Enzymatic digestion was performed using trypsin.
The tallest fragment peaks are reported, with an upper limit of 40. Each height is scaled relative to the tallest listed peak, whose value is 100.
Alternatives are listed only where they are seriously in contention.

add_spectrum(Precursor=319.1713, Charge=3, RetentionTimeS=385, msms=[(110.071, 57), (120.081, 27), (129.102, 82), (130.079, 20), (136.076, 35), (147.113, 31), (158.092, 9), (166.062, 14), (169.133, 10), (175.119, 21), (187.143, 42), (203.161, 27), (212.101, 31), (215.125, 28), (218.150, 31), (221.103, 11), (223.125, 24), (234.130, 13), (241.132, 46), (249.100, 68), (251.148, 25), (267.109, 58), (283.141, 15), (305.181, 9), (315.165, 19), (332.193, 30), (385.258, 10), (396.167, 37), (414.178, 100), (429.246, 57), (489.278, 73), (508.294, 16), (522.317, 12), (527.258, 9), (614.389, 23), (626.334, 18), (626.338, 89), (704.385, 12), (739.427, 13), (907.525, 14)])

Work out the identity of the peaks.
y1	147.113
y2	218.150
y3	332.193
y4	429.246
y4 2+	215.125
b2	267.109
b3	414.178
b4	527.258
y1-H2O	129.102
y3-NH3	315.165
b2-H2O	249.100
b3-H2O	396.167
internal-PN	212.101
internal-PNA	283.141
imm H	110.071
imm F	120.081

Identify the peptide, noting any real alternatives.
{"EHFIPNAK": "firm"}

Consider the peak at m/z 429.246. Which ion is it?
m/z 429.246 = y4; the last 4 residues (PNAK), charge 1+.